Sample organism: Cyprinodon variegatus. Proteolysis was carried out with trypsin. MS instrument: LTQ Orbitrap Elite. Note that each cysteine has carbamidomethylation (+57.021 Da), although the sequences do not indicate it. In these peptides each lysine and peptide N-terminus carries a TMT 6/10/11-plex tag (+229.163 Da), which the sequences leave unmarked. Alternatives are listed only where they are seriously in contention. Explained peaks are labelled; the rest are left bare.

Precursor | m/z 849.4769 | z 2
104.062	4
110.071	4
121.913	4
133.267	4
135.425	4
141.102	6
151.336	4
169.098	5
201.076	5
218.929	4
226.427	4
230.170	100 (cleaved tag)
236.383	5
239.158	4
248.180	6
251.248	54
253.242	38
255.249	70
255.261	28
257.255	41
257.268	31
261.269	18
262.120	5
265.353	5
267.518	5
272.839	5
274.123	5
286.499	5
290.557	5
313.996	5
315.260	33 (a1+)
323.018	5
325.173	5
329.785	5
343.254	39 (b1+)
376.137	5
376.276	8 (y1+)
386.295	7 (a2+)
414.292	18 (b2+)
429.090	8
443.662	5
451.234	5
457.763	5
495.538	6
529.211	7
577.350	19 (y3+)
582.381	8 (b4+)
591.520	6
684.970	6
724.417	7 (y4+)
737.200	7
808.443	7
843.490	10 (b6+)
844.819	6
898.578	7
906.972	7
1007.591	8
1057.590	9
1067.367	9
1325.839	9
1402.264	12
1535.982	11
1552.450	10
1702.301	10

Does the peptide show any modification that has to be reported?
Nope.

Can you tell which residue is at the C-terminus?
That is lysine (K).

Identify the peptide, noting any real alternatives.
IAPAFNMFSNK
Chance of being right: 99%

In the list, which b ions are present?
b1, b2, b4 and b6.

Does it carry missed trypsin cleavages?
No missed sites.